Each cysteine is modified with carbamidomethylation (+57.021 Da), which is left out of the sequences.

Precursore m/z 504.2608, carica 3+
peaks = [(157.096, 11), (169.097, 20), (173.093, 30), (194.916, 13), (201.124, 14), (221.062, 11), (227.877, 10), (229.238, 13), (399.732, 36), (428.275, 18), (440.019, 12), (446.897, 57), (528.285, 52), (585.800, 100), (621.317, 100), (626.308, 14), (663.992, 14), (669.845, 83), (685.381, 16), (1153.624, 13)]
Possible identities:
1. ATPADAADLAADRPR [0.99]
Modifications: none; Bonds covered: 7 of 14; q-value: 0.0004; Protein match: 2-oxoisovalerate dehydrogenase subunit alpha (BV898_04386, A0A1W0X2Y6); Organism: Hypsibius exemplaris; Neutral mass: 1509.761 Da
Ions assigned: {"y11^2+": 585.800, "y12^2+": 621.317, "y13^2+": 669.845, "y13^3+": 446.897, "y10^2+": 528.285, "y7^2+": 399.732, "b2": 173.093, "int(PA)": 169.097, "y3": 428.275, "y6": 685.381}

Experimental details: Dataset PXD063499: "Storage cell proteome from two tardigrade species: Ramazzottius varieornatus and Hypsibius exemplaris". Organisms in this study: Ramazzottius varieornatus and Hypsibius exemplaris. Experimental condition: material: storage cells; treatment: starved 48 h. Digested with trypsin. Instrument and fragmentation method: Orbitrap Exploris 480, HCD.